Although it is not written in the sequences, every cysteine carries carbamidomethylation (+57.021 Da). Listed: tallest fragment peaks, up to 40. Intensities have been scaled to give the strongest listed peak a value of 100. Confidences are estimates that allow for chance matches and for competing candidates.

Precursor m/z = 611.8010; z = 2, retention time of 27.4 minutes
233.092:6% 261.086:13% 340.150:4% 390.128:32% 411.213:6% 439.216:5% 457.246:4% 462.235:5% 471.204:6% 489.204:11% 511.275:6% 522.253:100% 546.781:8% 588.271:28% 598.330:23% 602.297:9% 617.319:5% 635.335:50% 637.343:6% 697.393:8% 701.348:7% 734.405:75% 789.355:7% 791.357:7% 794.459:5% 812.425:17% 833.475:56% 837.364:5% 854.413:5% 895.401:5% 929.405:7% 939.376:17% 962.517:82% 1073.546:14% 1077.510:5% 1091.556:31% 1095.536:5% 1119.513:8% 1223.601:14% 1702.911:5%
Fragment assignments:
522.253  y(4)
635.335  y(5) +L
734.405  y(6) +V
833.475  y(7) +V
962.517  y(8) +E
1091.556  y(9) +E
261.086  b(2) +ME
390.128  b(3) +E
489.204  b(4) +V
588.271  b(5) +V
701.348  b(6) +L
617.319  y(5)-H2O
1073.546  y(9)-H2O
233.092  a(2)
Candidate: MEEVVLPYDK
Confidence: almost certain
Close rivals: -
Elemental formula: C55H87N11O18S
Calculated mass: 1221.5951 Da
Error: -6.3 ppm
Intensity explained: 72%
Bonds covered: 6 of 9
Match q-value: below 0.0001
Protein: Protein arginine N-methyltransferase domain-containing protein (PDIGIT_LOCUS13396, A0A9W4XW30)
Location: 119-128
Neutral mass: 1221.587 Da

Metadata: Organism of origin: Periconia digitata. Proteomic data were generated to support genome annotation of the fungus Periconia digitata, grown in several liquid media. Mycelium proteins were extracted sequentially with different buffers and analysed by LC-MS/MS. Sample conditions: strain: Y3 (CNCM I-4278); material: mycelium. Proteins were subjected to digestion with trypsin. Instrument: timsTOF Pro.